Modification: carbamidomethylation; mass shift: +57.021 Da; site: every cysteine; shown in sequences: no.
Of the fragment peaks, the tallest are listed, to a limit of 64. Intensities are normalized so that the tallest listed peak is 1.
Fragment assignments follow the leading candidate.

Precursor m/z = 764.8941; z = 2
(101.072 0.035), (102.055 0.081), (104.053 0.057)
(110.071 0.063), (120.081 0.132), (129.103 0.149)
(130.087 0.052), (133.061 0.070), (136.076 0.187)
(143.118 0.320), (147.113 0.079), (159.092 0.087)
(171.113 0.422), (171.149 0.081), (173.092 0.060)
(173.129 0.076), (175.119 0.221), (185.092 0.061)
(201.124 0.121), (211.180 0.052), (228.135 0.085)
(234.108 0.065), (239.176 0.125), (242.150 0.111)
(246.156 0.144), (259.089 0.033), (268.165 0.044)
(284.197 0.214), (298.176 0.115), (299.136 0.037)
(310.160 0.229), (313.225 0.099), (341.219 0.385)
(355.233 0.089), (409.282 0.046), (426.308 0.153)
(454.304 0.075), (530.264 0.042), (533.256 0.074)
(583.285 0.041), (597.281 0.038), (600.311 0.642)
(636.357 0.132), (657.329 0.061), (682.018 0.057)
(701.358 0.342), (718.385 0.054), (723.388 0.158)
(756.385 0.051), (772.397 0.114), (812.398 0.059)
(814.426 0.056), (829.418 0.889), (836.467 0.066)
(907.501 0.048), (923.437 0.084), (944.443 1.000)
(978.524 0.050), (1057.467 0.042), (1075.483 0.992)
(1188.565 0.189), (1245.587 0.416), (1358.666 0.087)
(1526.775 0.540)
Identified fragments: 101.072 = immonium Q; 102.055 = immonium E; 104.053 = immonium M; 143.118 = a2; 171.113 = b2; 173.092 = internal AT; 175.119 = y1; 246.156 = y2; 284.197 = b3; 313.225 = a4; 341.219 = b4; 426.308 = a5; 454.304 = b5; 583.285 = y5-NH3; 600.311 = y5; 701.358 = y6; 756.385 = precursor-NH3++; 772.397 = y7; 812.398 = y8-NH3; 829.418 = y8; 944.443 = y9; 1057.467 = y10-H2O; 1075.483 = y10; 1188.565 = y11; 1245.587 = y12; 1358.666 = y13
First choice: AVLGLMDGATPQEAR (very high)
PTMs: none; Calculated mass: 1527.7715 Da; Precursor error: +1.4 ppm; Explained intensity: 66%; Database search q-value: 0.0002; Source protein: Serine/threonine-protein kinase, putative (Tb05.30H13.950, Q57V98)

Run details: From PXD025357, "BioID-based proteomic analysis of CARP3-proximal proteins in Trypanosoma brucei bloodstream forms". Sample: Trypanosoma brucei. Recorded for this sample: material: cells; time: bloodstream form. The peptides result from digestion with trypsin. Which instrument? Q Exactive. Fragment peaks have been charge-reduced to 1+ wherever their charge could be determined.